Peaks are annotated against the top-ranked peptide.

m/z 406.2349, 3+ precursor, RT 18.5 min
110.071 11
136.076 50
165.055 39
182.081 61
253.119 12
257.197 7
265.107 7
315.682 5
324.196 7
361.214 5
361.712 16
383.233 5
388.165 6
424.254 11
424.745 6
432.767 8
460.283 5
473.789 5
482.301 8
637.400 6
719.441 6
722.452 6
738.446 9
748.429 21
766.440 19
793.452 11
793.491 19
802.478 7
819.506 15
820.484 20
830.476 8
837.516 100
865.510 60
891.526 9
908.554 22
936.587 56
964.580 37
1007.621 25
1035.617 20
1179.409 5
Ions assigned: {"182.081": "y1 +Y", "253.119": "y2 +A", "766.440": "b6", "865.510": "b7 +V", "964.580": "b8 +V", "1035.617": "b9 +A", "324.196": "b5-H2O(2+)", "748.429": "b6-H2O", "424.254": "b7-H2O(2+)", "424.745": "b7-NH3(2+)", "473.789": "b8-H2O(2+)", "738.446": "a6", "837.516": "a7", "936.587": "a8", "1007.621": "a9", "110.071": "immonium H", "136.076": "immonium Y"}
Assignment: RRSKHTVVAY (confidence 90%)
Molecular formula: C53H89N19O14; Share of listed intensity explained: 67%; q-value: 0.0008; Residues the ladder does not order: R1-T6

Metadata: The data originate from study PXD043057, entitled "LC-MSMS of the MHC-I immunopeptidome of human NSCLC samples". This sample is of Homo sapiens origin. Experimental condition: material: lung tumor tissue; clinical group: non-small cell lung carcinoma; extract: MHC class I immunoprecipitation (W6/32), eluted peptides. Enzyme field: none; sample not digested. The mass spectrometer was orbitrap.